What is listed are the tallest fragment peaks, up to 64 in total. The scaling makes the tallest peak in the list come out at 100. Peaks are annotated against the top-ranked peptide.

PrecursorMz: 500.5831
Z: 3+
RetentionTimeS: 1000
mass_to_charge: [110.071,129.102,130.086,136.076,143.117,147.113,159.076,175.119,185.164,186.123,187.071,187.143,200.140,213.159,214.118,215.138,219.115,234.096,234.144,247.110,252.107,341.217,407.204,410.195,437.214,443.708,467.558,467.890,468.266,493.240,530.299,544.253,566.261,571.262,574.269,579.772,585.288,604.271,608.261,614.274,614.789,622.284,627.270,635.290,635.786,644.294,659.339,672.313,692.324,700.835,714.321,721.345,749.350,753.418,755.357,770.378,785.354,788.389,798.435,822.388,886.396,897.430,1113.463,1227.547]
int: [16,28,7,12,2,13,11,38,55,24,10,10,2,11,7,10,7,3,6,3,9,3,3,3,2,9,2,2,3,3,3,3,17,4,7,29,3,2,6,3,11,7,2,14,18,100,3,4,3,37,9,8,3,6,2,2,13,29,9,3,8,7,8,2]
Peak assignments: {"imm(H)": 110.07, "y1": 175.12, "a2": 185.16, "b2": 213.16, "y3": 437.21, "y11^3+": 467.56, "y11^3+ M+1": 467.89, "y8^2+": 544.25, "y9-NH3^2+": 571.26, "y4": 574.27, "y9^2+": 579.77, "y10-H2O^2+": 635.29, "y10-NH3^2+": 635.79, "y10^2+": 644.29, "y11-NH3^2+": 692.32, "y11^2+": 700.84}
Putative peptide: VIEANRNEHFDR 99%
Modified residues: none
Chemical formula: C63H98N22O21
Explained intensity: 49%
Bonds covered: 7 of 11
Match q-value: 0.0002
Protein match: glutaryl-CoA dehydrogenase (ETF) (A0A7M7QK43)
Position in protein: 73-84
Protein's organism: Nasonia vitripennis
Order not shown by the fragments: N5-E8, F10-D11

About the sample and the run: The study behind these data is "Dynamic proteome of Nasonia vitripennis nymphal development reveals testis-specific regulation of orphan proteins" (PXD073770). Sample from Nasonia vitripennis. Digestion enzyme: trypsin. Recorded on Q Exactive HF.